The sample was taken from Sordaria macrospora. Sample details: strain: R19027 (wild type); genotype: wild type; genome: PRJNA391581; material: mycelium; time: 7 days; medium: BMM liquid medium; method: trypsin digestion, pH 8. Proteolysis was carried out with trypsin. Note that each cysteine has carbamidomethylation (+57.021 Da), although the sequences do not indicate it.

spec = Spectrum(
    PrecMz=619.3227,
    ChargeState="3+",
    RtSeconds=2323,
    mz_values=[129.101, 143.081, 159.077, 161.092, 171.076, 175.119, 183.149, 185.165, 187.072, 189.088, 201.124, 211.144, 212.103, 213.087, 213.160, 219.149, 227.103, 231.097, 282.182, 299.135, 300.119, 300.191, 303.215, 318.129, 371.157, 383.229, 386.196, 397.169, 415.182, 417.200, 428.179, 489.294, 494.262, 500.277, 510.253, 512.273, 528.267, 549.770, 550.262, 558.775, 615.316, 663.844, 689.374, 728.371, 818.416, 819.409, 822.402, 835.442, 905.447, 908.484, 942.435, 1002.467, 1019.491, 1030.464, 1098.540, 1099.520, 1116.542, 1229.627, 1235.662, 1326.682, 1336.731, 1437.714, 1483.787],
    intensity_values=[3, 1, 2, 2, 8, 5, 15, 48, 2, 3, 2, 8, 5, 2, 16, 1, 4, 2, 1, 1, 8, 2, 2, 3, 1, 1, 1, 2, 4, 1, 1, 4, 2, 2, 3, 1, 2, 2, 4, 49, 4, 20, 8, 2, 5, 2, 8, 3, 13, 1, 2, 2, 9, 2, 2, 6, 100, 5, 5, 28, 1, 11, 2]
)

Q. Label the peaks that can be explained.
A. internal ST-CO = 161.09, internal ST-H2O = 171.08, y1+ = 175.12, internal PL-CO = 183.15, a2+ = 185.17, internal ST = 189.09, internal IS = 201.12, internal PL = 211.14, internal PN = 212.10, internal TE-H2O = 213.09, b2+ = 213.16, internal EP = 227.10, internal TE = 231.10, b3-H2O+ = 282.18, internal PNS = 299.14, internal STE-H2O = 300.12, b3+ = 300.19, y2+ = 303.22, internal STE = 318.13, b4-H2O+ = 383.23, internal STEP = 415.18, internal PNSE = 428.18, y3+ = 489.29, y8++ = 510.25, b5-H2O+ = 512.27, y9-H2O++ = 549.77, y9-NH3++ = 550.26, y9++ = 558.78, y10++ = 615.32, y11++ = 663.84, y5+ = 689.37, y12++ = 728.37, y6+ = 818.42, y14++ = 822.40, y7+ = 905.45, y8-NH3+ = 1002.47, y8+ = 1019.49, y9-H2O+ = 1098.54, y9-NH3+ = 1099.52, y9+ = 1116.54, y10+ = 1229.63, y11+ = 1326.68, y12-H2O+ = 1437.71

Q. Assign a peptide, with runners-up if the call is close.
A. VISTEPLPNSEAEWKR (confident)

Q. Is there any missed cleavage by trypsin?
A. No cut occurred after K15, so the count is 1.

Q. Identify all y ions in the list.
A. y1, y2, y3, y5, y6, y7, y8, y9, y10, y11, y12 and y14.

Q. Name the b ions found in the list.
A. b2 and b3.

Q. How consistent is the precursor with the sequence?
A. The calculated m/z equals 619.3231; accordingly, the error equals -0.7 ppm.